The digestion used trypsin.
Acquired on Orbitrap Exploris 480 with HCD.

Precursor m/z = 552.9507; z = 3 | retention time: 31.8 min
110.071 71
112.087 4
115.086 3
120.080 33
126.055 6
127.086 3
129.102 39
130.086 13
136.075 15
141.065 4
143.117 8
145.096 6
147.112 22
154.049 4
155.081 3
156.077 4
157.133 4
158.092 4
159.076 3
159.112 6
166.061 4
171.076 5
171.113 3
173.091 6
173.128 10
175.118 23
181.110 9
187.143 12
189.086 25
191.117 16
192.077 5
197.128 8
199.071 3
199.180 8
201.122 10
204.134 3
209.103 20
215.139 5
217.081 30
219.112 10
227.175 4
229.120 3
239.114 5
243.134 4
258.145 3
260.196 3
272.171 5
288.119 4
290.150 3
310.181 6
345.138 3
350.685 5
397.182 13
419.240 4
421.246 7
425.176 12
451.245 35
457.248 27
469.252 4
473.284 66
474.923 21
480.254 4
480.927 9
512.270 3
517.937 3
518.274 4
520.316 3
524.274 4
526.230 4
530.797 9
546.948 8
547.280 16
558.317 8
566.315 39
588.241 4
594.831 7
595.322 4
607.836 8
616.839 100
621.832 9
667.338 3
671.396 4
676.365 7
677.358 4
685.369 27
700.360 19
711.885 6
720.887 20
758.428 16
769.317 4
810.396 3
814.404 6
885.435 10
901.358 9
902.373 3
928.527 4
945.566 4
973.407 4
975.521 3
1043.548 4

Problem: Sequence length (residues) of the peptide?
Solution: 15 amino acid residues.

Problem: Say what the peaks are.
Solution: 616.839 -> y11++ | 110.071 -> Imm-H | 473.284 -> y8++ | 566.315 -> y10++ | 120.080 -> Imm-F | 217.081 -> b2 | 685.369 -> y12++ | 457.248 -> y12+++ | 189.086 -> a2 | 175.118 -> y1 | 209.103 -> AH internal | 720.887 -> y13++ | 758.428 -> y6-NH3 | 547.280 -> precursor-NH3+++ | 397.182 -> a4 | 425.176 -> b4 | 173.128 -> IS-CO internal | 201.122 -> IS internal | 530.797 -> y9++ | 480.927 -> y13+++ | 181.110 -> AH-CO internal | 546.948 -> precursor-H2O+++ | 558.317 -> y4-NH3 | 143.117 -> GI-CO internal | 607.836 -> y11-H2O++ | 676.365 -> y12-H2O++ | 145.096 -> TA-CO internal | 173.091 -> TA internal | 711.885 -> y13-H2O++ | 239.114 -> HT internal | 272.171 -> y2 | 419.240 -> y3 | 671.396 -> y5-NH3 | 769.317 -> b8 | 526.230 -> b5 | 158.092 -> y1-NH3 | 928.527 -> y8-NH3 | 112.087 -> Imm-R-NH3 | 288.119 -> b3 | 945.566 -> y8 | 171.113 -> GI internal | 258.145 -> GIS internal | 155.081 -> TA-H2O internal | 345.138 -> TADG internal | 199.071 -> b2-H2O

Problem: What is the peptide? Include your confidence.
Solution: SEAHTADGISIRFPR 99%
Probably co-isolated: AFANPEDALR, 2+, precursor 552.28. Ions: 219.112 -> b2 | 290.150 -> b3 | 700.360 -> y6 | 814.404 -> y7 | 885.435 -> y8